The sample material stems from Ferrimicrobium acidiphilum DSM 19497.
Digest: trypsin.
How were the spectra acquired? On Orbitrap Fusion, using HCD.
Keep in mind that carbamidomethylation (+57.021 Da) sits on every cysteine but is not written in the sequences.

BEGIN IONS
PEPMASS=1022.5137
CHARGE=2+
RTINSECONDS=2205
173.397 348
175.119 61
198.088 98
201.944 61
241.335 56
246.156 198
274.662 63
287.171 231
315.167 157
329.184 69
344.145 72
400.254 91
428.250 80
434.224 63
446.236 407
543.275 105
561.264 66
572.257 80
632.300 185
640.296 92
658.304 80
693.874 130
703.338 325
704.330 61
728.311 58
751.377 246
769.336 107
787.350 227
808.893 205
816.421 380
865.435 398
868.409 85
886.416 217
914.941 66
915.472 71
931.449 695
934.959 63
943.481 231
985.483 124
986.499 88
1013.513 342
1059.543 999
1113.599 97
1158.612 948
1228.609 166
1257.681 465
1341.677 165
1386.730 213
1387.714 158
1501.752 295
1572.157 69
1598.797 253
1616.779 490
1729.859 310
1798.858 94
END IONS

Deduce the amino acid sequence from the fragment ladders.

Precursor: m/z 1022.5137; charge: 2+; neutral mass: 2043.013 Da.

y-ion ladder, read starting at the C-terminus, from H2O plus a proton (19.018):
y1 175.119: +156.101 = R
y2 246.156: +71.037 = A
y4 446.236: +200.080 = a gap, perhaps A + E
y5 561.264: +115.028 = D
y6 632.300: +71.036 = A
y7 703.338: +71.038 = A
y8 816.421: +113.083 = L/I
y9 931.449: +115.028 = D
y10 1059.543: +128.094 = K
y11 1158.612: +99.069 = V
y12 1257.681: +99.069 = V
y13 1386.730: +129.049 = E
y14 1501.752: +115.022 = D
y15 1616.779: +115.027 = D
y16 1729.859: +113.080 = L/I
End of the y ladder to MH+: 314.16 = a gap, perhaps K + W

From a start of one proton (1.007), the b ions read from the N-terminal end:
b? 315.167: +314.160 = a gap, perhaps K + W
b? 428.250: +113.083 = L/I
b? 543.275: +115.025 = D
b? 658.304: +115.029 = D
b? 787.350: +129.046 = E
b? 886.416: +99.066 = V
b? 985.483: +99.067 = V
b? 1228.609: +243.126 = a gap, perhaps D + K, or R + S
b? 1341.677: +113.068 = L/I
b? 1598.797: +257.120 = a gap, perhaps A + W, or E + K, or E + Q
b? 1798.858: +200.061 = a gap, perhaps A + E
MH+ minus water minus the last b ion: 227.15 = a gap, perhaps A + R, or K + V

From these steps alone: [314.160]LDDEVVKDLAAD[200.061]AR. Each L may be isoleucine.

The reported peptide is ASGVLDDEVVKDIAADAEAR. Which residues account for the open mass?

The gap of 314.160 is ASGV, calculated 314.159.
The gap of 200.061 is AE, calculated 200.080.
Whole peptide: calculated 2043.012 Da, measured 2043.013.

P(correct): 99%
Peak assignments: {"y1": 175.119, "y2": 246.156, "y4": 446.236, "y5": 561.264, "y6": 632.300, "y7": 703.338, "y8": 816.421, "y9": 931.449, "y10": 1059.543, "y11": 1158.612, "y12": 1257.681, "y13": 1386.730, "y14": 1501.752, "y14(2+)": 751.377, "y15": 1616.779, "y15(2+)": 808.893, "y16": 1729.859, "y16(2+)": 865.435, "y18(2+)": 943.481, "b4": 315.167, "b5": 428.250, "b6": 543.275, "b7": 658.304, "b8": 787.350, "b9": 886.416, "b10": 985.483, "b12": 1228.609, "b13": 1341.677, "b16": 1598.797, "b18": 1798.858, "y18-NH3(2+)": 934.959, "b3-H2O": 198.088, "b7-H2O": 640.296, "b8-H2O": 769.336, "b9-H2O": 868.409, "a4": 287.171, "a5": 400.254, "precursor-H2O(2+)": 1013.513, "internal LDD": 344.145}